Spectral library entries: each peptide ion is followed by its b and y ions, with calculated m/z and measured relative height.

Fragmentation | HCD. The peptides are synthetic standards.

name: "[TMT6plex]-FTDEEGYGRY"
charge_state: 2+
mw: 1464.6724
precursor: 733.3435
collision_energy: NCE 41
msms:
- [182.08, 100, "y1"]
- [338.18, 70, "y2"]
- [377.24, 360, "b1"]
- [395.20, 120, "y3"]
- [478.29, 160, "b2"]
- [558.27, 40, "y4"]
- [593.31, 1000, "b3"]
- [615.29, 430, "y5"]
- [642.81, 40, "b9^2+"]
- [722.36, 490, "b4"]
- [744.33, 180, "y6"]
- [851.40, 300, "b5"]
- [873.37, 430, "y7"]
- [908.42, 430, "b6"]
- [988.40, 60, "y8"]
- [1071.48, 50, "b7"]
- [1089.45, 90, "y9"]

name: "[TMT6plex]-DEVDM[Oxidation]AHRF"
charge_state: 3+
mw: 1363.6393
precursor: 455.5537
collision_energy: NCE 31
msms:
- [166.09, 10, "y1"]
- [230.13, 140, "y3^2+"]
- [265.65, 70, "y4^2+"]
- [322.19, 150, "y2"]
- [339.16, 70, "y5^2+"]
- [345.20, 150, "b1"]
- [396.68, 30, "y6^2+"]
- [459.25, 510, "y3"]
- [474.24, 1000, "b2"]
- [530.28, 500, "y4"]
- [573.31, 380, "b3"]
- [600.29, 10, "b8^2+"]
- [677.32, 60, "y5"]
- [688.34, 790, "b4"]
- [792.35, 70, "y6"]
- [835.37, 40, "b5"]
- [906.41, 20, "b6"]

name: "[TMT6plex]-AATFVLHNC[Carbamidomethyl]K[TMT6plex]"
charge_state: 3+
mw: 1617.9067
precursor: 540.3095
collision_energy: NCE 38
msms:
- [301.21, 80, "b1"]
- [325.68, 20, "y3^2+"]
- [372.24, 80, "b2"]
- [376.28, 550, "y1"]
- [394.21, 490, "y4^2+"]
- [450.75, 70, "y5^2+"]
- [473.29, 340, "b3"]
- [485.29, 80, "b7^2+"]
- [536.31, 530, "y2"]
- [542.31, 50, "b8^2+"]
- [620.36, 1000, "b4"]
- [650.35, 960, "y3"]
- [719.43, 910, "b5"]
- [787.41, 280, "y4"]
- [832.51, 470, "b6"]
- [900.49, 90, "y5"]
- [999.56, 20, "y6"]

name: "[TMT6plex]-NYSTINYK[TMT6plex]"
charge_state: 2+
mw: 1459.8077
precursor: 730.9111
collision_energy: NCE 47
msms:
- [344.21, 1000, "b1"]
- [376.28, 240, "y1"]
- [507.28, 380, "b2"]
- [539.34, 240, "y2"]
- [594.31, 580, "b3"]
- [653.38, 270, "y3"]
- [695.36, 350, "b4"]
- [766.47, 130, "y4"]
- [808.44, 130, "b5"]

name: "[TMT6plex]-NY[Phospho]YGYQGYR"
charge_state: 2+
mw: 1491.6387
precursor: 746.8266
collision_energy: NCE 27
msms:
- [175.12, 1000, "y1"]
- [338.18, 240, "y2"]
- [344.21, 150, "b1"]
- [395.20, 690, "y3"]
- [523.26, 380, "y4"]
- [587.24, 230, "b2"]
- [686.33, 240, "y5"]
- [743.35, 300, "y6"]
- [750.31, 190, "b3"]
- [807.33, 280, "b4"]
- [906.41, 280, "y7"]
- [970.39, 530, "b5"]
- [1098.45, 630, "b6"]
- [1149.44, 190, "y8"]
- [1155.47, 350, "b7"]
- [1318.53, 350, "b8"]

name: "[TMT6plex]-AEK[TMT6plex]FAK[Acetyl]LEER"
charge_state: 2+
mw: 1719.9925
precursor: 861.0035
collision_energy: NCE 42
msms:
- [175.12, 1000, "y1"]
- [301.21, 480, "b1"]
- [304.16, 830, "y2"]
- [430.25, 540, "b2"]
- [433.20, 90, "y3"]
- [503.31, 170, "b5^2+"]
- [546.29, 110, "y4"]
- [588.36, 270, "b6^2+"]
- [644.91, 40, "b7^2+"]
- [709.43, 50, "b8^2+"]
- [716.39, 90, "y5"]
- [787.51, 130, "b3"]
- [934.58, 110, "b4"]
- [1005.61, 100, "b5"]
- [1175.72, 90, "b6"]
- [1291.76, 40, "y8"]

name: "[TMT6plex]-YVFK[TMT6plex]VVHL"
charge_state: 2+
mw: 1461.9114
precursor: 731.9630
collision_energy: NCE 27
msms:
- [269.16, 340, "y2"]
- [368.23, 80, "y3"]
- [393.23, 120, "b1"]
- [467.30, 20, "y4"]
- [492.30, 80, "b2"]
- [498.82, 20, "b4^2+"]
- [548.35, 150, "b5^2+"]
- [597.89, 700, "b6^2+"]
- [639.37, 30, "b3"]
- [666.42, 1000, "b7^2+"]
- [824.56, 30, "y5"]
- [971.62, 50, "y6"]
- [996.63, 30, "b4"]
- [1070.69, 70, "y7"]
- [1095.70, 60, "b5"]
- [1194.77, 190, "b6"]

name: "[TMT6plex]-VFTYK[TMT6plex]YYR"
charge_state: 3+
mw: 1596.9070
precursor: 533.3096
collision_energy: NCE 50
msms:
- [175.12, 1000, "y1"]
- [329.24, 800, "b1"]
- [338.18, 160, "y2"]
- [476.31, 540, "b2"]
- [501.25, 130, "y3"]
- [549.34, 200, "b5^2+"]
- [577.35, 490, "b3"]
- [740.42, 110, "b4"]
- [1021.57, 40, "y5"]
- [1122.61, 30, "y6"]

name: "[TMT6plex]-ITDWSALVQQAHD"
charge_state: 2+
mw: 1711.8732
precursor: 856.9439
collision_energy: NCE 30
msms:
- [271.10, 1000, "y2"]
- [342.14, 330, "y3"]
- [343.25, 220, "b1"]
- [444.30, 60, "b2"]
- [470.20, 110, "y4"]
- [559.33, 470, "b3"]
- [598.26, 120, "y5"]
- [697.33, 130, "y6"]
- [745.41, 100, "b4"]
- [790.43, 180, "b12^2+"]
- [810.41, 40, "y7"]
- [832.44, 140, "b5"]
- [903.48, 410, "b6"]
- [1016.56, 510, "b7"]
- [1115.63, 440, "b8"]
- [1154.56, 50, "y10"]
- [1243.69, 210, "b9"]
- [1370.63, 80, "y12"]
- [1371.75, 190, "b10"]
- [1442.78, 180, "b11"]